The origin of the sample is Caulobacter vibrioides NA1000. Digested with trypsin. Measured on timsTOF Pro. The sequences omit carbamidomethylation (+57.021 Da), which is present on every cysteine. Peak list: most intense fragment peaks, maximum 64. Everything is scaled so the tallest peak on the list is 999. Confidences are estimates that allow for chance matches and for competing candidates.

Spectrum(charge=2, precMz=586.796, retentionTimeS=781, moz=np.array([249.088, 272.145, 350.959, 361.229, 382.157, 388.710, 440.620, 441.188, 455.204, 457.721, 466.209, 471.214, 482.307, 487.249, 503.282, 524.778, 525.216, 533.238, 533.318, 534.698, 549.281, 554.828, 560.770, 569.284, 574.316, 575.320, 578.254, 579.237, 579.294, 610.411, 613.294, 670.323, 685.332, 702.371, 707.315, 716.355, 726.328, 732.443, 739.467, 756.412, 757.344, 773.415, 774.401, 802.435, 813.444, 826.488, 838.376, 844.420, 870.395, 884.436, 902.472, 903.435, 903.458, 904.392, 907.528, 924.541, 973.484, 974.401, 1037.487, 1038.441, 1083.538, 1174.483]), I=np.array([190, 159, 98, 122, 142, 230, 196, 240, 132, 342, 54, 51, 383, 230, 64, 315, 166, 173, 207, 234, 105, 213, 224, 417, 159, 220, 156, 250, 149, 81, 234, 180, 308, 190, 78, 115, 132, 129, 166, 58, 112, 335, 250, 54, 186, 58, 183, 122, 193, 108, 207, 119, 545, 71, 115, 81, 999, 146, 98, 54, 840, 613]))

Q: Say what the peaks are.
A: y5 at 503.28 | y6 at 574.32 | y7 at 702.37 | y8 at 773.42 | y9 at 902.47 | y10 at 973.48 | y10²⁺ at 487.25 | b5 at 471.21 | b7 at 670.32 | y9-H2O at 884.44 | y11-H2O at 1083.54

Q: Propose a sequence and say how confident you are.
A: AQAEAQAAADVK
Confidence in the match: secure, 99%

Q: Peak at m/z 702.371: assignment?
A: The peak at m/z 702.371 is the ion y7, which here means the last 7 residues (QAAADVK), charge 1+.